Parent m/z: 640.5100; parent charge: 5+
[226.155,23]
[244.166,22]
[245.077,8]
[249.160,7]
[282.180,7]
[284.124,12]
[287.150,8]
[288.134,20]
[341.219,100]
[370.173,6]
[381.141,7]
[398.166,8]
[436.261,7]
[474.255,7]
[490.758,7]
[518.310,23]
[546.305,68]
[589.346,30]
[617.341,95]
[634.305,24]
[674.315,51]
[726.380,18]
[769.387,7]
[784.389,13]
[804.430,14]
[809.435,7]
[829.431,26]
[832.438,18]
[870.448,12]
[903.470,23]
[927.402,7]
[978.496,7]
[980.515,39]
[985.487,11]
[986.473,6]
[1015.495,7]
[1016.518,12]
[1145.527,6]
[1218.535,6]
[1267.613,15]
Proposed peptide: FRLEAPDADELPKGEFDPGQDTYQHPPK picked at isotope +1
Est. probability: 0.90
Modifications: none
Share of listed intensity explained: 69%
Bonds covered: 10 of 27
From protein: Aconitate hydratase, mitochondrial (ACO2, Q99798)
Location: 522-549
Species: Homo sapiens
Observed mass: 3197.514 Da (M+1 peak)
Fragment annotation:
[226.155,23] "y2-H2O"
[244.166,22] "y2"
[245.077,8] "int DE"
[249.160,7] "unknown"
[282.180,7] "unknown"
[284.124,12] "int APD"
[287.150,8] "b2-NH3"
[288.134,20] "unknown"
[341.219,100] "y3"
[370.173,6] "unknown"
[381.141,7] "unknown"
[398.166,8] "int DPGQ"
[436.261,7] "unknown"
[474.255,7] "unknown"
[490.758,7] "unknown"
[518.310,23] "a4"
[546.305,68] "b4"
[589.346,30] "a5"
[617.341,95] "b5"
[634.305,24] "y11²⁺"
[674.315,51] "int PKGEFD"
[726.380,18] "unknown"
[769.387,7] "y6"
[784.389,13] "unknown"
[804.430,14] "unknown"
[809.435,7] "unknown"
[829.431,26] "b7"
[832.438,18] "unknown"
[870.448,12] "y7"
[903.470,23] "unknown"
[927.402,7] "unknown"
[978.496,7] "unknown"
[980.515,39] "unknown"
[985.487,11] "y8"
[986.473,6] "unknown"
[1015.495,7] "b9"
[1016.518,12] "unknown"
[1145.527,6] "unknown"
[1218.535,6] "unknown"
[1267.613,15] "y11"

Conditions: The sample comes from Homo sapiens. Recorded for this sample: material: colon mucosa biopsy (sigmoid); clinical group: healthy control; method: nanoLC C18, Q Exactive Plus, positive DDA, label-free. Protease: trypsin. Fragmented by HCD.